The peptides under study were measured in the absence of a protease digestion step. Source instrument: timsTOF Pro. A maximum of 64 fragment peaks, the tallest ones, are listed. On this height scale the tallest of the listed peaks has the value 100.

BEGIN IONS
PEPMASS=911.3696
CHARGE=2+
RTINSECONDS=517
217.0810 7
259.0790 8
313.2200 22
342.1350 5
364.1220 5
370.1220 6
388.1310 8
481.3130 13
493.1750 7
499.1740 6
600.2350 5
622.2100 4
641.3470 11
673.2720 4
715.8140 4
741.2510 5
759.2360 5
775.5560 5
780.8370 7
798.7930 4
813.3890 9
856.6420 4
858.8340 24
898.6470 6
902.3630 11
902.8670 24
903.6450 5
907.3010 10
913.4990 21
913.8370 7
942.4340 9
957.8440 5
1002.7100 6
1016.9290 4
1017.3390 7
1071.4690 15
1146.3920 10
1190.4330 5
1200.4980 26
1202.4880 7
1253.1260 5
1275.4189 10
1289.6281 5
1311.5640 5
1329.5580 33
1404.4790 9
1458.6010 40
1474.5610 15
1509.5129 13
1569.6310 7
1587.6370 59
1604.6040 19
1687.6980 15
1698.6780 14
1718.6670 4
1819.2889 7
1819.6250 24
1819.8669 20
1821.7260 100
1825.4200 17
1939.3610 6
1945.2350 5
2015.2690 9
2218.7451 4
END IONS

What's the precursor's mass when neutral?
1820.725 Da, found by subtracting 1.00728 from the m/z and multiplying the difference by 2.

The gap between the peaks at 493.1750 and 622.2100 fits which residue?
A gap of 129.0350 fits glutamate (E), residue mass 129.0426.

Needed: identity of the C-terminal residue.
That is serine (S).

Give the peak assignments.
493.1750 y4, 622.2100 y5, 1509.5129 y14, 313.2200 b3, 481.3130 b5, 641.3470 b7, 813.3890 b9, 942.4340 b10, 1071.4690 b11, 1200.4980 b12, 1329.5580 b13, 1458.6010 b14, 1587.6370 b15, 858.8340 b16++, 217.0810 y2-H2O, 1604.6040 y15-H2O, 1311.5640 b13-H2O, 1569.6310 b15-H2O, 1698.6780 b16-H2O, 902.3630 prec-H2O++, 902.8670 prec-NH3++, 1821.7260 prec, 370.1220 int(EEE-H2O), 388.1310 int(EEE)

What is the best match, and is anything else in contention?
* KAIPAGCGDEEEEEEES, 0.99

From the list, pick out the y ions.
y4, y5 and y14.

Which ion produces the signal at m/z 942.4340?
What appears at m/z 942.4340 is b10, namely the first 10 residues (KAIPAGCGDE), charge 1+.

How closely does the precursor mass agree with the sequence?
Taking 911.3702 as the calculated m/z, the error equals -0.6 ppm.